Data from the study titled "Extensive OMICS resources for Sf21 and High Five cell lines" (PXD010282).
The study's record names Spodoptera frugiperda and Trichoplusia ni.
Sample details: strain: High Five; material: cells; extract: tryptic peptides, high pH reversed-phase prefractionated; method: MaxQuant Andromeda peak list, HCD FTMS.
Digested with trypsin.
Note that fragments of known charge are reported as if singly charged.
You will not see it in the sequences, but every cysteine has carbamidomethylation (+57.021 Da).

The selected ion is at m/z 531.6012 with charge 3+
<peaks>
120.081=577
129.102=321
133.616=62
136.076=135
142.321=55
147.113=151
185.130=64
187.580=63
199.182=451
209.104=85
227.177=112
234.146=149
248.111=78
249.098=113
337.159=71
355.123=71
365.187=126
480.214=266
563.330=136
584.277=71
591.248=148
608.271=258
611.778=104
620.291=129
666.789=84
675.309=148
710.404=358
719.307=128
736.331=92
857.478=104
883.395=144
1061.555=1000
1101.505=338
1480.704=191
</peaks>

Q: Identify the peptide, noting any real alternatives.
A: LLQHAFFQQDMSK - very high, 99%

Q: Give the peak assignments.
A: 120.081: imm F; 199.182: a2; 710.404: b6; 1101.505: y9; 129.102: y1-18; 480.214: y4; 608.271: y5; 147.113: y1; 234.146: y2; 591.248: y5-17; 675.309: y11-17^2; 883.395: y7; 563.330: b5; 719.307: y6-17; 365.187: y3; 227.177: b2; 857.478: b7; 736.331: y6; 209.104: HA internal